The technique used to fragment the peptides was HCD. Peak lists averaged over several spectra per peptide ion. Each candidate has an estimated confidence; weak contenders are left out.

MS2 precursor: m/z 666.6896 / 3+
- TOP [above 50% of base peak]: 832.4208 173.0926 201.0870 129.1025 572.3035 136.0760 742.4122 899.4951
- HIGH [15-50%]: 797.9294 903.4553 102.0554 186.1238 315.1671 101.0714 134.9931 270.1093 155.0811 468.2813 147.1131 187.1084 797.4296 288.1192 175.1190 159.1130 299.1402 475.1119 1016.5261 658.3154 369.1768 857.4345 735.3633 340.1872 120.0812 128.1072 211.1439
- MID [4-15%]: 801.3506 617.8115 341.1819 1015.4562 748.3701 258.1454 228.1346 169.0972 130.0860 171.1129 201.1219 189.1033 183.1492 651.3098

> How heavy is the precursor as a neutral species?
The calculation (m/z − 1.00728) × 3 returns 1997.047 Da.

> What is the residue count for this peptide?
Residue count: 18.

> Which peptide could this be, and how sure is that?
1. AESVQPLEKIAPYPQAEK (confidence 99%)

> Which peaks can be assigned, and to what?
- Imm-Q, 101.0714
- Imm-E, 102.0554
- y1-18, 129.1025
- y1-17, 130.0860
- Imm-Y, 136.0760
- y1, 147.1131
- int(SV-28), 159.1130
- int(AP), 169.0972
- a2, 173.0926
- int(PL-28), 183.1492
- int(SV), 187.1084
- b2, 201.0870
- int(PL), 211.1439
- int(VQ), 228.1346
- y2-18, 258.1454
- b3-18, 270.1093
- b3, 288.1192
- int(SVQ), 315.1671
- int(PLE), 340.1872
- b4-18, 369.1768
- int(PLEK), 468.2813
- y5, 572.3035
- y6, 735.3633
- y13(2+), 742.4122
- y14-18(2+), 797.4296
- y14-17(2+), 797.9294
- y7, 832.4208
- y16(2+), 899.4951
- y8, 903.4553

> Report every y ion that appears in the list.
y1, y5, y6, y7, y8, y13 and y16.